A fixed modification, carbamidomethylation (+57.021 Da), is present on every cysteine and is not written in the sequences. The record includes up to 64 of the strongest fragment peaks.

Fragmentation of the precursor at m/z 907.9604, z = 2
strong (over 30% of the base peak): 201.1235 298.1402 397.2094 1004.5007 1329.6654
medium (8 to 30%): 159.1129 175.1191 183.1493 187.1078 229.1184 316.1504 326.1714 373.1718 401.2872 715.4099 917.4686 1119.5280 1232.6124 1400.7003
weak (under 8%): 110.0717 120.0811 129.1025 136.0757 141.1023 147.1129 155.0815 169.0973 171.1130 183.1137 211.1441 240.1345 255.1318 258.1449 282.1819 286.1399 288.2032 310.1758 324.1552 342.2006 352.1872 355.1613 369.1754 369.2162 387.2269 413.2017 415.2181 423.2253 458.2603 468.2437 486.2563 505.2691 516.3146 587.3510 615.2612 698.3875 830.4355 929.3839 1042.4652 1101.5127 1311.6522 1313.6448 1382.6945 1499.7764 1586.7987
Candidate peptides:
#1 DISVAPLDSSDQADIIR: confident
Formula: C76H127N21O30; Calculated mass: 1813.9058 Da; Precursor error: +0.3 ppm; Matched intensity: 90%; Bonds covered: 15 of 16; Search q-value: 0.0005; Neutral mass: 1813.906 Da; Stretches of unproven order: D1-I2
Annotated peaks:
141.1023,int. AP-CO
159.1129,int. SV-CO
169.0973,int. AP
171.1130,int. VA
175.1191,y1
183.1493,int. PL-CO
187.1078,int. SV
201.1235,a2
211.1441,int. PL
229.1184,b2
240.1345,int. SVA-H2O
258.1449,int. SVA
282.1819,int. APL
288.2032,y2
298.1402,b3-H2O
316.1504,b3
326.1714,int. PLD
342.2006,int. DII
387.2269,a4
397.2094,b4-H2O
401.2872,y3
413.2017,int. PLDS
415.2181,b4
458.2603,a5
468.2437,b5-H2O
486.2563,b5
516.3146,y4
587.3510,y5
615.2612,int. PLDSSD
698.3875,y6-NH3
715.4099,y6
830.4355,y7
917.4686,y8
1004.5007,y9
1101.5127,y10-H2O
1119.5280,y10
1232.6124,y11
1311.6522,y12-H2O
1329.6654,y12
1382.6945,y13-H2O
1400.7003,y13
1499.7764,y14
1586.7987,y15

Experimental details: Species listed for the study: Spodoptera frugiperda and Trichoplusia ni. Cell pellets lysed by sonication in RapiGest, reduced/alkylated, TCA precipitated, LysC/trypsin digested, HLB desalted, offline high-pH RP fractionation into 10 pooled fractions; nanoLC-MS/MS DDA HCD on Orbitrap Fusion Lumos. Sample conditions: strain: Sf21; material: cells; extract: tryptic peptides, high pH reversed-phase prefractionated; method: MaxQuant Andromeda peak list, HCD FTMS. Digestion of the proteins employed trypsin. Fragments with a clear isotope pattern were recalculated as singly charged ions.